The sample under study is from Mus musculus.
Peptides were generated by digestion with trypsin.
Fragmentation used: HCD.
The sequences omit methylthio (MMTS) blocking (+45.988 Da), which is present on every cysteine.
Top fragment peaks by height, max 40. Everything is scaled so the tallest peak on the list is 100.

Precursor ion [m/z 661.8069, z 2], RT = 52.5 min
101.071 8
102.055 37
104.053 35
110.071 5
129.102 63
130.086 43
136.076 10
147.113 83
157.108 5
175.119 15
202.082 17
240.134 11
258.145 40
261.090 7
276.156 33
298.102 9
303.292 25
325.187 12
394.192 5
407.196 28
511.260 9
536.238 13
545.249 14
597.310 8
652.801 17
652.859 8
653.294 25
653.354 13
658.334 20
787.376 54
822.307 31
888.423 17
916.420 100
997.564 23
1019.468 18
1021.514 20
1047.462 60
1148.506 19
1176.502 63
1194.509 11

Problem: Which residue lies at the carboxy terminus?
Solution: K = lysine.

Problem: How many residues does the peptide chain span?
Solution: Residues: 10.

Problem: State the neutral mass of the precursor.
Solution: First m/z − 1.00728, then × 2: 1321.599 Da.

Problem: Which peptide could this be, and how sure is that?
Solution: RMQEIEEMEK
Assignment confidence: confident, 99%
Could also be: -

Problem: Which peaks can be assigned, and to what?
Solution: b7 at 916.420 | y1 at 147.113 | b9 at 1176.502 | y1-H2O at 129.102 | b8 at 1047.462 | b6 at 787.376 | y1-NH3 at 130.086 | y2-H2O at 258.145 | imm(E) at 102.055 | imm(M) at 104.053 | y2 at 276.156 | y3 at 407.196 | parent-NH3++ at 653.294 | b5 at 658.334 | y9-H2O at 1148.506 | a8 at 1019.468 | parent-H2O++ at 652.801 | a7 at 888.423 | b4 at 545.249 | y4 at 536.238 | imm(Q) at 101.071 | int EM at 261.090 | b6++ at 394.192